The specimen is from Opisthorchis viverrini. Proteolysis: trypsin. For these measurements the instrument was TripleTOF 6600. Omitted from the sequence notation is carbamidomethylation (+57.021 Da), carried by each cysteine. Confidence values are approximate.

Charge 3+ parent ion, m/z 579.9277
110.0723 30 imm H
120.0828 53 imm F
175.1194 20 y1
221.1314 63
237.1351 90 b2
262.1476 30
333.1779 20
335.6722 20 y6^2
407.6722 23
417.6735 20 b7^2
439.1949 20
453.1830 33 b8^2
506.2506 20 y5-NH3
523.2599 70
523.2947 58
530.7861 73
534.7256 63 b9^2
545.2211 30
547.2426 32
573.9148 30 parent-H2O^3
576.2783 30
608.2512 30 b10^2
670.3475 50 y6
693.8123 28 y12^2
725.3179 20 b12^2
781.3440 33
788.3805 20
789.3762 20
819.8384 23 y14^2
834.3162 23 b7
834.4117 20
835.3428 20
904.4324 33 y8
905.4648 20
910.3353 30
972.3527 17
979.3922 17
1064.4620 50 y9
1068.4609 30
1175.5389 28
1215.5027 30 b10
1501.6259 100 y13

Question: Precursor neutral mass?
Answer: Using (m/z − 1.00728) × 3, the mass is 1736.761 Da.

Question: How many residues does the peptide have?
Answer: The peptide has 15 residues.

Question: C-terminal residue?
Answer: Arginine [R].

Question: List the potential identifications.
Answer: VHDGHQCAYFPHGGR
Posterior probability: 99%

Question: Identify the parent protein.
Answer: Uncharacterized protein (T265_03769, A0A074ZV21), residues 164 to 178 (not unique: other genes encoding it, 2).

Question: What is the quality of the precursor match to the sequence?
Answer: The deviation from the calculated m/z of 579.9269 is +1.3 ppm.

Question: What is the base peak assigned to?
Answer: m/z 1501.6259 is identified as y13, representing the last 13 residues (DGHQCAYFPHGGR), charge 1+.

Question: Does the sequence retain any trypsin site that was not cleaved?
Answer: No.